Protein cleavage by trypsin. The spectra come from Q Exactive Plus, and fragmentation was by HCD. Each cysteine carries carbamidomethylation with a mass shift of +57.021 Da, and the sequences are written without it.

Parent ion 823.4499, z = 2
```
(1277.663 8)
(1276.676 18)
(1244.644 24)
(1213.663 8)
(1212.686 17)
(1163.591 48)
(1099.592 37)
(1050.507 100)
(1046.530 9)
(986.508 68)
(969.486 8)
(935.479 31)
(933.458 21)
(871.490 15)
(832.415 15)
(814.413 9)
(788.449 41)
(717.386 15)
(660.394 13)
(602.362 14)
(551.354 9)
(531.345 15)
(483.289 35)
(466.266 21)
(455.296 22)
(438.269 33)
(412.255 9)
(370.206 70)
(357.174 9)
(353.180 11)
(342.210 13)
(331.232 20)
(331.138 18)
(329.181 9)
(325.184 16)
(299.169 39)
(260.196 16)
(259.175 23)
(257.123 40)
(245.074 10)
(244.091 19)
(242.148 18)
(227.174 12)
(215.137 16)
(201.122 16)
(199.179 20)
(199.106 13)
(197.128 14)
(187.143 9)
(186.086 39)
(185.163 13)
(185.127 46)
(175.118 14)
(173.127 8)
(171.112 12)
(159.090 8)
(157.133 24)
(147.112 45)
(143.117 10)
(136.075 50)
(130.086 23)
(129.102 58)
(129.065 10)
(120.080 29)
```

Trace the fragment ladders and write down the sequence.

Converting the precursor at m/z 823.4499 (2+) to neutral mass gives 1644.885 Da.

Take water plus a proton (19.018) as the start and read the y series from the C-terminus:
y1 147.112: +128.094 = K
y2 260.196: +113.084 = L/I
y3 331.232: +71.036 = A
y5 531.345: +200.113 = perhaps L/I + S, or T + V (order unknown)
y6 660.394: +129.049 = E
y? 788.449: +128.055 = perhaps Q, or A + G (order unknown)
y? 935.479: +147.030 = M(+15.99)
y? 1050.507: +115.028 = D
y? 1163.591: +113.084 = L/I
y? 1276.676: +113.085 = L/I
From the final y ion to the full peptide (MH+): 369.22 = a stretch that the mass alone does not identify

Stepping through the b ions from the N-terminus, beginning from a proton (1.007):
b2 185.127: +184.120 = perhaps A + L/I (order unknown)
b3 242.148: +57.021 = G
b4 370.206: +128.058 = Q
b5 483.289: +113.083 = L/I

Sequence with mass gaps: {184.120}GQLLDM[+15.9949]{128.055}E{200.113}ALK. Read L as L or I.

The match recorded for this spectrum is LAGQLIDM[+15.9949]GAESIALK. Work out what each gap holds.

184.120 = LA (calculated 184.121)
128.055 = GA (calculated 128.059)
200.113 = SI (calculated 200.116)
Peptide mass: 1644.876 Da (calculated).

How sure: high, 90%
Explained peaks: AG internal = 129.065, y1-H2O = 129.102, y1-NH3 = 130.086, y1 = 147.112, a2 = 157.133, SI-CO internal = 173.127, b2 = 185.127, GQ internal = 186.086, LI-CO internal = 199.179, SI internal = 201.122, LI internal = 227.174, b3 = 242.148, AGQ internal = 257.123, y2 = 260.196, GQL internal = 299.169, y3 = 331.232, a4 = 342.210, b4-NH3 = 353.180, b4 = 370.206, GQLI internal = 412.255, a5 = 455.296, b5-NH3 = 466.266, b5 = 483.289, y5 = 531.345, y6 = 660.394, y8 = 788.449, y9 = 935.479, y10-CH4SO = 986.508, y10 = 1050.507, y11-CH4SO = 1099.592, y11 = 1163.591, y12 = 1276.676